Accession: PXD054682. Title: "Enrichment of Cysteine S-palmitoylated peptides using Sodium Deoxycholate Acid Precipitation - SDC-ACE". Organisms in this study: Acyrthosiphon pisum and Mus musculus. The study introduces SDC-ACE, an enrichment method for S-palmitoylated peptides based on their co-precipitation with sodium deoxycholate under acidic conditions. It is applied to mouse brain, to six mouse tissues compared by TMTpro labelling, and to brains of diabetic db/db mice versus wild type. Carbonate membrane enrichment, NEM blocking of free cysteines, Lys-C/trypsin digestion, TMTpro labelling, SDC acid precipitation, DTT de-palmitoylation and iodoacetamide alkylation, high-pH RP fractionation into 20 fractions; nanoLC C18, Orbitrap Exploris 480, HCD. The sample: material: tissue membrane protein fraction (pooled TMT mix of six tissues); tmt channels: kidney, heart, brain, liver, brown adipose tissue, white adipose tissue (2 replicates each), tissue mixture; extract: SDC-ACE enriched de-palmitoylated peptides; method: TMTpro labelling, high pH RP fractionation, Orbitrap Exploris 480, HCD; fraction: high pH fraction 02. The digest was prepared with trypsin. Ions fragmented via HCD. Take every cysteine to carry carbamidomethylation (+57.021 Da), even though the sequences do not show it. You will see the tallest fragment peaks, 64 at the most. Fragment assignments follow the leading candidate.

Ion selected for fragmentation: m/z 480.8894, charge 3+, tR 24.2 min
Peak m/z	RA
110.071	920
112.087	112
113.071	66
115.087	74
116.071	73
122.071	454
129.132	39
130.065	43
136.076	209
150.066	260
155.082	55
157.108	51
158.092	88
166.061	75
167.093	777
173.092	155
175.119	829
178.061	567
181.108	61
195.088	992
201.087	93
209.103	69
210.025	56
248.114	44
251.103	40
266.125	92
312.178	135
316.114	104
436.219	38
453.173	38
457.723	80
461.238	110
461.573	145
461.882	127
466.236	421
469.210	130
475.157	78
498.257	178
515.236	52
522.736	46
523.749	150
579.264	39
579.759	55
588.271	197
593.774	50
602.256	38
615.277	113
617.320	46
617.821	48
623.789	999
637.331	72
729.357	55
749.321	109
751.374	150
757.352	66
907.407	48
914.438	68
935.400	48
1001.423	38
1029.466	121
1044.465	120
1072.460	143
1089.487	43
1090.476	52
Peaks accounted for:
m/z 110.07: imm. H
m/z 112.09: imm. R-NH3
m/z 136.08: imm. Y
m/z 157.11: y1-H2O
m/z 158.09: y1-NH3
m/z 167.09: a2
m/z 173.09: int(AE-CO)
m/z 175.12: y1
m/z 181.11: int(HA-CO)
m/z 195.09: b2
m/z 201.09: int(AE)
m/z 209.10: int(HA)
m/z 248.11: b3-H2O
m/z 266.13: b3
m/z 312.18: y2
m/z 316.11: int(AED)
m/z 453.17: int(HAED)
m/z 457.72: y6-NH3++
m/z 461.88: y10+++
m/z 466.24: y6++
m/z 498.26: y3
m/z 515.24: y7-NH3++
m/z 523.75: y7++
m/z 579.26: y8-H2O++
m/z 579.76: y8-NH3++
m/z 588.27: y8++
m/z 615.28: y9-NH3++
m/z 623.79: y9++
m/z 637.33: y4-NH3
m/z 751.37: y5-NH3
m/z 914.44: y6-NH3
m/z 1029.47: y7-NH3
Best hit: GHAEDYNRWHR (99%)
Modified residues: none
Molecular formula: C62H85N23O18
Theoretical neutral mass: 1439.6443 Da
Mass error: +1.4 ppm
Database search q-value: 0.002
Protein: Choline dehydrogenase, mitochondrial (Chdh, Q8BJ64)
Position in protein: 144-154
Taxon: Mus musculus
Observed mass: 1439.646 Da
Order not shown by the fragments: Y6-R8